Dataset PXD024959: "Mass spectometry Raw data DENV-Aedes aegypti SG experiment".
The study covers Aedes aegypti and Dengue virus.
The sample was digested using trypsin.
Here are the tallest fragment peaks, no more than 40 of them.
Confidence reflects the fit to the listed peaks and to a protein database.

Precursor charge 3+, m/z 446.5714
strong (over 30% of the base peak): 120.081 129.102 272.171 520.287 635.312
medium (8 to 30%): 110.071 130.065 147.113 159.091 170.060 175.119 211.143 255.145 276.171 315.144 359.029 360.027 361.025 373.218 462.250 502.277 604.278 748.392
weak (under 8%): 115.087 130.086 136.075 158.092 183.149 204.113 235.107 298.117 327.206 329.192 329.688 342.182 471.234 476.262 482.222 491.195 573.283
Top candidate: FKWQLDFTPR [98%]
Mass error: -0.3 ppm
Bond coverage: 8 of 9
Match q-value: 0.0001
Protein: ER membrane protein complex subunit 4 (Q1HRI4)
Order taken from the database: F1-K2
Peaks accounted for: 120.081 (immonium F), 158.092 (y1-NH3), 159.091 (immonium W), 175.119 (y1), 255.145 (y2-NH3), 272.171 (y2), 276.171 (b2), 315.144 (int. WQ), 373.218 (y3), 462.250 (b3), 502.277 (y4-H2O), 520.287 (y4), 573.283 (b4-NH3), 635.312 (y5), 748.392 (y6)